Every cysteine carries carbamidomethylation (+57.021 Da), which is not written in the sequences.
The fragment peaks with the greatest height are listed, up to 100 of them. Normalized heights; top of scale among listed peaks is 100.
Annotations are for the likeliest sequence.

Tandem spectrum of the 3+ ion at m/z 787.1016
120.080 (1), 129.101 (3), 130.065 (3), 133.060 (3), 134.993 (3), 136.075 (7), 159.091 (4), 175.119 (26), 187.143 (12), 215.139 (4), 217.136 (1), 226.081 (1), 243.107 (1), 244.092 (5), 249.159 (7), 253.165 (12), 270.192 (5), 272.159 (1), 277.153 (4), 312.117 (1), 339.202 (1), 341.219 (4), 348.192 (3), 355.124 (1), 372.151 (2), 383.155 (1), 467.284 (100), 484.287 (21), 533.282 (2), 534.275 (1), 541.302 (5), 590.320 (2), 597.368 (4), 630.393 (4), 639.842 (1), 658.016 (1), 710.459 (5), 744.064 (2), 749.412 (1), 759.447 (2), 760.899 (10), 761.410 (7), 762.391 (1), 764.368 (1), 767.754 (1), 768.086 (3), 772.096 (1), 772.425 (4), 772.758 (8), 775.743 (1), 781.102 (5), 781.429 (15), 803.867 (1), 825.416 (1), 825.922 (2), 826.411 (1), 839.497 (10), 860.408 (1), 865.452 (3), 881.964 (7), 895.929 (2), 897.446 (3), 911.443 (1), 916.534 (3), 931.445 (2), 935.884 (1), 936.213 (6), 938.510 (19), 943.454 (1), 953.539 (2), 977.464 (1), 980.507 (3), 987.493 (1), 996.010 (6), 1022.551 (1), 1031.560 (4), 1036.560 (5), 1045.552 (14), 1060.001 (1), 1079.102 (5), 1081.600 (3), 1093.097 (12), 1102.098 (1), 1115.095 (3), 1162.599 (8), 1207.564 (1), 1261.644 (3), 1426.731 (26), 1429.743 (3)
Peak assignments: y7²⁺ = 467.284, y1 = 175.119, b12 = 1426.731, b4 = 484.287, y15²⁺ = 938.510, parent-NH3³⁺ = 781.429, y17²⁺ = 1045.552, b18²⁺ = 1093.097, b2-NH3 = 253.165, b7 = 839.497, y12²⁺ = 760.899, y9-NH3 = 1162.599, y14²⁺ = 881.964, y16²⁺ = 996.010, b2 = 270.192, EN internal = 244.092, b17²⁺ = 1036.560, b6 = 710.459, parent-H2O³⁺ = 781.102, b9²⁺ = 541.302, y5 = 630.393, y8-NH3 = 1031.560, b5 = 597.368, y7-NH3 = 916.534, b9 = 1081.600, y18-NH3²⁺ = 1115.095, b14²⁺ = 865.452, b8 = 953.539, FRTQ internal = 533.282, ENQ internal = 372.151, y9²⁺ = 590.320, F immonium = 120.080, NQ internal = 243.107, y13²⁺ = 825.416, EN-H2O internal = 226.081
First choice: IRVDIIENQVMDFRTQLIR 0.99
Modified residues: none
Error: -0.5 ppm
Matched intensity: 71%
Backbone bonds with an ion: 13 of 18

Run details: Organism of origin: Homo sapiens. The sample: strain: HEK293; material: cells; method: affinity purification LC-MS/MS, Q Exactive; treatment: Nematostella GW182 full-length bait. enzyme=trypsin. MS/MS fragmentation: HCD.